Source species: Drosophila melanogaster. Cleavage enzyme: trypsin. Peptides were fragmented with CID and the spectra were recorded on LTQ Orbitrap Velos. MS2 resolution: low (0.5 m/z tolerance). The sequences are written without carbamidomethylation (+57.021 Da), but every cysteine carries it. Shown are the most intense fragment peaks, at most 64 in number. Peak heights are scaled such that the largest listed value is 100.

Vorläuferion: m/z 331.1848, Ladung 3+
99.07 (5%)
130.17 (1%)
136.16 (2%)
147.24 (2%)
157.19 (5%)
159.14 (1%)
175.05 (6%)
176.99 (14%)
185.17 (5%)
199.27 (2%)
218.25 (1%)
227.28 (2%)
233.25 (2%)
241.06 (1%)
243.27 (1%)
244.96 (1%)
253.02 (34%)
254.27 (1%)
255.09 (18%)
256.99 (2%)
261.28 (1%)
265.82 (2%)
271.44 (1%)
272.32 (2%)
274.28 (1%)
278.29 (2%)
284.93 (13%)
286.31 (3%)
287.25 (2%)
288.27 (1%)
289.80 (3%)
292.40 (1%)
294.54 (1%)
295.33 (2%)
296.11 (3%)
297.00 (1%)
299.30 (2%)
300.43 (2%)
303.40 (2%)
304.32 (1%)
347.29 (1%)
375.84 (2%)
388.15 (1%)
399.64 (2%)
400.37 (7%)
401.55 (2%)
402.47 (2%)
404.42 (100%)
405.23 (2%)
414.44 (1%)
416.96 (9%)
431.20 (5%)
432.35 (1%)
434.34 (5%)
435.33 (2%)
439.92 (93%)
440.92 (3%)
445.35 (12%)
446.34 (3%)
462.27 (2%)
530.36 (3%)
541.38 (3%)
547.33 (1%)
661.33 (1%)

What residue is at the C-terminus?
K = lysine.

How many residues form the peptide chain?
9 residues.

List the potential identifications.
LAGGYVFHK (confidence 0.99)

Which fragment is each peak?
- y7++, 404.42
- y8++, 439.92
- b2, 185.17
- a2, 157.19
- y4, 530.36
- b5, 462.27
- y6++, 375.84
- y4++, 265.82